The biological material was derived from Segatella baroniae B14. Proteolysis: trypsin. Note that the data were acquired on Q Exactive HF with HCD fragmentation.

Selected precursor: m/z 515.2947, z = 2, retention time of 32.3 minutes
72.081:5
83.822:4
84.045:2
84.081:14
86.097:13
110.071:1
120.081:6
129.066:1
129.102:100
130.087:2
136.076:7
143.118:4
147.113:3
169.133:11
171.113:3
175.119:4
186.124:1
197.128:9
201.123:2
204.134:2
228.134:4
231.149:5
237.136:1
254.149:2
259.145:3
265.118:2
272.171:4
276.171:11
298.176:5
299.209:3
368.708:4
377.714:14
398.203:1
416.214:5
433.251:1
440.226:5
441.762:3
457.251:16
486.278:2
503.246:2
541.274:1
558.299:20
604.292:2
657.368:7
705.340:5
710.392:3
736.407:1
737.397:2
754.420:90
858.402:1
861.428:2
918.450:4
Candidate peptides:
#1 FKPVTPGQR, probability 0.99
Bonds covered: 6 of 8 | From protein: Large ribosomal subunit protein uL2 (rplB, D8E058) | Residues: 6-14
Fragment assignments: 175.119 (y1), 457.251 (y4), 558.299 (y5), 657.368 (y6), 754.420 (y7), 377.714 (y7^2), 441.762 (y8^2), 276.171 (b2), 440.226 (y4-NH3), 541.274 (y5-NH3), 736.407 (y7-H2O), 737.397 (y7-NH3), 368.708 (y7-H2O^2), 433.251 (y8-NH3^2), 259.145 (b2-NH3), 228.134 (b4-NH3^2), 710.392 (b7-NH3), 169.133 (int PV-CO), 197.128 (int PV), 201.123 (int VT), 298.176 (int PVT), 72.081 (V immonium), 84.045 (Q-NH3 immonium), 84.081 (K-NH3 immonium), 120.081 (F immonium)
Looks chimeric with: IGGVTTSPDGK [z=2] - 147.113 (y1), 171.113 (b2), 204.134 (y2), 416.214 (y4), 503.246 (y5), 604.292 (y6), 705.340 (y7), 861.428 (y9), 918.450 (y10)